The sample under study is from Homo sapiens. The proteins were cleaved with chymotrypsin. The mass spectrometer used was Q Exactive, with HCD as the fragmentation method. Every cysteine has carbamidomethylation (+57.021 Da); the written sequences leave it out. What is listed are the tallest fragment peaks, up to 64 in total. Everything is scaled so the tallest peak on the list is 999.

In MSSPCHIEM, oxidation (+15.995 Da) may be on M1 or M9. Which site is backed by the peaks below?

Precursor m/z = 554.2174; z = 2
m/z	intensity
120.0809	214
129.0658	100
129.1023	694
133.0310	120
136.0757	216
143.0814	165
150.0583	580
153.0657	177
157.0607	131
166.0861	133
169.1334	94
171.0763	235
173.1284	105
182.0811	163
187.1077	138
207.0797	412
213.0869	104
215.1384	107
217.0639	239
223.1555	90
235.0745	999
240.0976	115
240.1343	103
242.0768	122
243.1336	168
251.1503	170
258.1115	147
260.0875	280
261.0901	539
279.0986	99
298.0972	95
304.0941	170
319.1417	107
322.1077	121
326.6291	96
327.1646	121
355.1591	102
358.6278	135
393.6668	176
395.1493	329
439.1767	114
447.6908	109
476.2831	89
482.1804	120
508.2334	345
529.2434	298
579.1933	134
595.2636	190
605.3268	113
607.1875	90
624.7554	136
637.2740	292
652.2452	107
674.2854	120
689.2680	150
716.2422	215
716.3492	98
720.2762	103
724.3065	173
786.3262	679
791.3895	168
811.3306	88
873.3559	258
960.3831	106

It is M1, and not M9, that fits y1 at 150.0583, b2 at 235.0745 and y6 at 786.3262. The modification is located at M1, i.e. M[Oxidation]SSPCHIEM.

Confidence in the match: secure, 99%
Fragment ions:
- 150.0583: y1
- 171.0763: b2-CH4SO
- 207.0797: a2
- 215.1384: internal IE-CO
- 217.0639: b2-H2O
- 223.1555: internal HI-CO
- 235.0745: b2
- 243.1336: internal IE
- 251.1503: internal HI
- 261.0901: y2-H2O
- 279.0986: y2
- 298.0972: internal CH
- 304.0941: b3-H2O
- 322.1077: b3
- 355.1591: b4-CH4SO
- 358.6278: b6++
- 393.6668: y6++
- 395.1493: internal PCH
- 482.1804: internal SPCH
- 508.2334: internal PCHI
- 529.2434: y4
- 579.1933: b5
- 637.2740: internal PCHIE
- 652.2452: b6-CH4SO
- 689.2680: y5
- 716.2422: b6
- 786.3262: y6
- 811.3306: b7-H2O
- 873.3559: y7
- 960.3831: y8